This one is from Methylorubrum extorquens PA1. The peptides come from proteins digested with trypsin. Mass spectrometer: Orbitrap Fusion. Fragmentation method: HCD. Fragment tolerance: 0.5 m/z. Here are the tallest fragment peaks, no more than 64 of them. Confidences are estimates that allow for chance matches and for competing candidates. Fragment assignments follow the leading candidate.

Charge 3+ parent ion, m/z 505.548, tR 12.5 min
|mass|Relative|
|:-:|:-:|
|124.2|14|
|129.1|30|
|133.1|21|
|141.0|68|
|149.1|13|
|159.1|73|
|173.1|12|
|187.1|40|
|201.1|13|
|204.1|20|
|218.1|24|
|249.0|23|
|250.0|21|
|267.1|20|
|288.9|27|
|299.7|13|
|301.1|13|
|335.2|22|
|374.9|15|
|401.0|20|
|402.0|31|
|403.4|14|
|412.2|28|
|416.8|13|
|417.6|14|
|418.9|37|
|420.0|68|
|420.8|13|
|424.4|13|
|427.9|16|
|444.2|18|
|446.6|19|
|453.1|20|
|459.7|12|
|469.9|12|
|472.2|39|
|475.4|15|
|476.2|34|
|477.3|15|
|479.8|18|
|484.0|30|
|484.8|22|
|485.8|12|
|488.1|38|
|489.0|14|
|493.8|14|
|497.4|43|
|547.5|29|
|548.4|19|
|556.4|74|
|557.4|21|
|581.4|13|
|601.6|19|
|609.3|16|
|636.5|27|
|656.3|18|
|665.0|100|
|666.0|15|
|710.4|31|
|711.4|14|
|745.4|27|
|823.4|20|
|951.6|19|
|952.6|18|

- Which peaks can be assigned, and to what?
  [(204.1, "y2"), (335.2, "y3"), (472.2, "y4"), (609.3, "y5"), (710.4, "y6"), (823.4, "y7"), (412.2, "y7++"), (951.6, "y9"), (476.2, "y9++"), (556.4, "y10++"), (636.5, "y11++"), (665.0, "y12++"), (187.1, "b2"), (129.1, "y1-H2O"), (159.1, "a2"), (403.4, "b8++ or y7-H2O++"), (711.4, "y6 M+1")]

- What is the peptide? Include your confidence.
  GEGC[+57.0215]C[+57.0215]GALTHHMGK
ID confidence: high

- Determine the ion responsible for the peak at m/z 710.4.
  The peak at m/z 710.4 is assigned to y6, which represents the last 6 residues (THHMGK), charge 1+.

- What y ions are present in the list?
  y2, y3, y4, y5, y6, y7, y9, y10, y11 and y12.

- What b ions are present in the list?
  b2.